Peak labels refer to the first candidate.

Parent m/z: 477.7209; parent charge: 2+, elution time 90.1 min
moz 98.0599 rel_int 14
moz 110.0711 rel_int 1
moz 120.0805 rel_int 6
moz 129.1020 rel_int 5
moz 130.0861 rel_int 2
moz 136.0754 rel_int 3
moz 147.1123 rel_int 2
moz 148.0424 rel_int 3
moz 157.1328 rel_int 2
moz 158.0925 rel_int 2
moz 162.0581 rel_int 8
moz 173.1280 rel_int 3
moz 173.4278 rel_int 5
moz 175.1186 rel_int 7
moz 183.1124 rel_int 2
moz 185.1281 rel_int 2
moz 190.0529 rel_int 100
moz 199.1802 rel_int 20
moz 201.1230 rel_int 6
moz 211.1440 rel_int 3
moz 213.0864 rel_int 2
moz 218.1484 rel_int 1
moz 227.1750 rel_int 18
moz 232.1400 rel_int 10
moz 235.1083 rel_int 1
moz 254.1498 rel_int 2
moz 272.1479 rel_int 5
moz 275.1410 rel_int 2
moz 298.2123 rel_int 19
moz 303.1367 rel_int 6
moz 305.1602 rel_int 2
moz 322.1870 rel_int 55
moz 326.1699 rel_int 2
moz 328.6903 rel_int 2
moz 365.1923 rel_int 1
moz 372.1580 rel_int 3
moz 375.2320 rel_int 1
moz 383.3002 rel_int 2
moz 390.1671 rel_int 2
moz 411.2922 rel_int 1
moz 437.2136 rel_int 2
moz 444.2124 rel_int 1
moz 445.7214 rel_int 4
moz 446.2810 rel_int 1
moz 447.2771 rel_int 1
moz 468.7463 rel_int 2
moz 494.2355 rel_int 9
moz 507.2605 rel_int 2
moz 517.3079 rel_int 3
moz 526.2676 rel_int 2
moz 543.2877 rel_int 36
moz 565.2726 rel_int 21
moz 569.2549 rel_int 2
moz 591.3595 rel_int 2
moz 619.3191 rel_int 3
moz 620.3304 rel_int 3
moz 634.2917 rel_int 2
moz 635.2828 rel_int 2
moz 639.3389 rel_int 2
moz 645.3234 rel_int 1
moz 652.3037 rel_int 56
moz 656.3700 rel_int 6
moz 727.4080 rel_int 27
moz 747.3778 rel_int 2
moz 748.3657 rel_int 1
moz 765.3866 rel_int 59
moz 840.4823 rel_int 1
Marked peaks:
  190.0529 b_1
  765.3866 y_7
  652.3037 y_6
  322.1870 y_2
  565.2726 y_5
  494.2355 y_4
  162.0581 a_1
  175.1186 y_1
  303.1367 b_2
  120.0805 F immonium
  201.1230 int. IS
  445.7214 precursor-CH4SO++
  173.1280 int. IS-CO
  372.1580 b_3-H2O
  569.2549 b_6-CH4SO
  390.1671 b_3
  747.3778 y_7-H2O
  326.1699 b_3-CH4SO
  305.1602 y_2-NH3
  183.1124 int. IS-H2O
  275.1410 a_2
  634.2917 y_6-H2O
  437.2136 y_3
  158.0925 y_1-NH3
  635.2828 y_6-NH3
  748.3657 y_7-NH3
Likeliest peptide: [Acetyl]-M[Oxidation]ISAGDFR (confidence 99%)
Theoretical neutral mass: 953.4277 Da

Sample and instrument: Experimental condition: material: cell lysate; treatment: vehicle (DMSO); time: 4 h. Proteolysis was carried out with trypsin. Instrument = Orbitrap Fusion.